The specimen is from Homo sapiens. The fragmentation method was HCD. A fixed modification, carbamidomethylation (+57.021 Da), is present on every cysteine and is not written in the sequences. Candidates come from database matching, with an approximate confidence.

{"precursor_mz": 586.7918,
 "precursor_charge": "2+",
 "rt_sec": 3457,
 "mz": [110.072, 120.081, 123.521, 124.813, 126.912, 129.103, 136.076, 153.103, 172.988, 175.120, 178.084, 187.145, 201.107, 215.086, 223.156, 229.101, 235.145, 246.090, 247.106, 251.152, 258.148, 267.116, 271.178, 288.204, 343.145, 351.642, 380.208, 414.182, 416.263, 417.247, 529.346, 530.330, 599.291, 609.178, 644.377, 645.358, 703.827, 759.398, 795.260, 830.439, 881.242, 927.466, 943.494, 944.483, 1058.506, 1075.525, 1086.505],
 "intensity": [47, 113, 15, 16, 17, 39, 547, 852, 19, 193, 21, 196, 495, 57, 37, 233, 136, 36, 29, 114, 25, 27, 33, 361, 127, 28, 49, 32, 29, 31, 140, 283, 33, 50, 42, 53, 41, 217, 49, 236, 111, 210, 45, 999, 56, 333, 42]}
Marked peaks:
* 175.120 = y1 +R
* 288.204 = y2 +L
* 417.247 = y3 +Q(deam)
* 530.330 = y4 +L
* 645.358 = y5 +D
* 759.398 = y6 +N
* 380.208 = y6++
* 830.439 = y7 +A
* 944.483 = y8 +N
* 1075.525 = y9 +M
* 229.101 = b2 +PM
* 343.145 = b3 +N
* 414.182 = b4 +A
* 271.178 = y2-NH3
* 1058.506 = y9-NH3
* 201.107 = a2
* 246.090 = int. MN
Hits:
1. PMNANDLQ(deam)LR [70%]
2. PMNAN(deam)DLQLR [30%]
Source protein: Tyrosine-protein kinase BTK (BTK, Q06187) | Species: Homo sapiens | Measured neutral mass: 1171.569 Da